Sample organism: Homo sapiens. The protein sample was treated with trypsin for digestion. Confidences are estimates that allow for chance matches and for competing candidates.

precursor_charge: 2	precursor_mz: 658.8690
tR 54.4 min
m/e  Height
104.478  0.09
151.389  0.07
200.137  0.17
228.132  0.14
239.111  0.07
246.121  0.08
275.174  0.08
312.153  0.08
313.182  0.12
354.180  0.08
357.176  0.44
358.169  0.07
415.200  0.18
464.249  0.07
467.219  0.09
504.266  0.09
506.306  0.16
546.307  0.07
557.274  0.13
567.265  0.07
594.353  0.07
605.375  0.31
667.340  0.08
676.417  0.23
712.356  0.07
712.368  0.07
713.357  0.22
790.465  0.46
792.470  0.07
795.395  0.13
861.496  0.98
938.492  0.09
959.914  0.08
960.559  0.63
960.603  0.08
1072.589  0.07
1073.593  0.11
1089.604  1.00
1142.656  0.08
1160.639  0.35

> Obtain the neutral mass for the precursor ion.
1315.723 Da [(m/z − 1.00728) × 2].

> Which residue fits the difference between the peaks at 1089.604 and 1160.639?
Here the gap is 71.035, a match for alanine (A) with its residue mass of 71.037.

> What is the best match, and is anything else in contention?
(cam)-VAEVANAVAFIR, 85%

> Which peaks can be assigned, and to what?
* 200.137 = a_2
* 228.132 = b_2
* 357.176 = b_3
* 506.306 = y_4
* 605.375 = y_5
* 676.417 = y_6
* 712.368 = b_7
* 790.465 = y_7
* 861.496 = y_8
* 960.559 = y_9
* 1072.589 = y_10-NH3
* 1089.604 = y_10
* 1160.639 = y_11

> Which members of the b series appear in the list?
b2, b3 and b7.